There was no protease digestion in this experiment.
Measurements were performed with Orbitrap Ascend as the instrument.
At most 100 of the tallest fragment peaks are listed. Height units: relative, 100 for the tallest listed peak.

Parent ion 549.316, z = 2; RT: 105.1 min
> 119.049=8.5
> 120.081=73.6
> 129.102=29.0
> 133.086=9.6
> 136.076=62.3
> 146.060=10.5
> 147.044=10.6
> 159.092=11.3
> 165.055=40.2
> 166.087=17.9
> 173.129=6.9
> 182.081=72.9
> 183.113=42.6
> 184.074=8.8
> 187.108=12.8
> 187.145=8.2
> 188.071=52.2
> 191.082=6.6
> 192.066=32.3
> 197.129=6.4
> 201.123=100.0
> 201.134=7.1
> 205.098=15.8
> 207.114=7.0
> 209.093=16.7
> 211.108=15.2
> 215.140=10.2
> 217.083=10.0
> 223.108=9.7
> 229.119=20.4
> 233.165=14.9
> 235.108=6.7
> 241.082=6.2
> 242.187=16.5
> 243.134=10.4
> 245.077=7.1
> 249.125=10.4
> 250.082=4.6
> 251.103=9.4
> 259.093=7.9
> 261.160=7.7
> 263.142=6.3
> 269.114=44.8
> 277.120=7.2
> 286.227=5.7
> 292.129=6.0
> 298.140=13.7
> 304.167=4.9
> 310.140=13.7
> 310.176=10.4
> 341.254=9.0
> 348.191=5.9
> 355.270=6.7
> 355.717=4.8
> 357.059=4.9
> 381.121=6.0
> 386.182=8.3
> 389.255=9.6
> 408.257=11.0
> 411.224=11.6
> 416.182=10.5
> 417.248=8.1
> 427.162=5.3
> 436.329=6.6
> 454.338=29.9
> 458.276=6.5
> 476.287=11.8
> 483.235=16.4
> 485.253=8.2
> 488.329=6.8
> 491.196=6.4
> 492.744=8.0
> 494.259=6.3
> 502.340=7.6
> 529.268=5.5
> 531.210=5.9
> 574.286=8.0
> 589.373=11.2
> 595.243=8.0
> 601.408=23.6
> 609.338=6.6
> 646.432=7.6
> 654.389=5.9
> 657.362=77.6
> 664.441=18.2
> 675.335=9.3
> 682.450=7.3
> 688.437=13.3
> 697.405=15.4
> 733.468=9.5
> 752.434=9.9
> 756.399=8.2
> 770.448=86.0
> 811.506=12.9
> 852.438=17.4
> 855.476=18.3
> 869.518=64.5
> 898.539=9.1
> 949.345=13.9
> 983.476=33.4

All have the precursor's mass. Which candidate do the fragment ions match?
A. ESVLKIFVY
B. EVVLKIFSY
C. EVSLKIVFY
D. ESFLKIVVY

Chosen: B (EVVLKIFSY). Matches among the b and y ions: 2 for A, 9 for B, 3 for C and 2 for D.

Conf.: 99%
Marked peaks: [(201.123, "a2"), (770.448, "y6"), (657.362, "y5"), (120.081, "F immonium"), (182.081, "y1"), (869.518, "y7"), (136.076, "Y immonium"), (269.114, "y2"), (454.338, "int VLKI"), (229.119, "b2"), (664.441, "b6-H2O"), (242.187, "int LK"), (211.108, "b2-H2O"), (233.165, "int IF-CO"), (811.506, "b7-H2O"), (476.287, "y8-NH3++"), (416.182, "y3"), (310.176, "b3-H2O"), (752.434, "y6-H2O"), (389.255, "int KIF"), (251.103, "y2-H2O"), (898.539, "b8-H2O"), (341.254, "int VLK"), (261.160, "int IF"), (502.340, "int LKIF"), (682.450, "b6"), (207.114, "int FS-CO"), (235.108, "int FS"), (355.270, "int LKI"), (348.191, "int IFS"), (529.268, "y4")]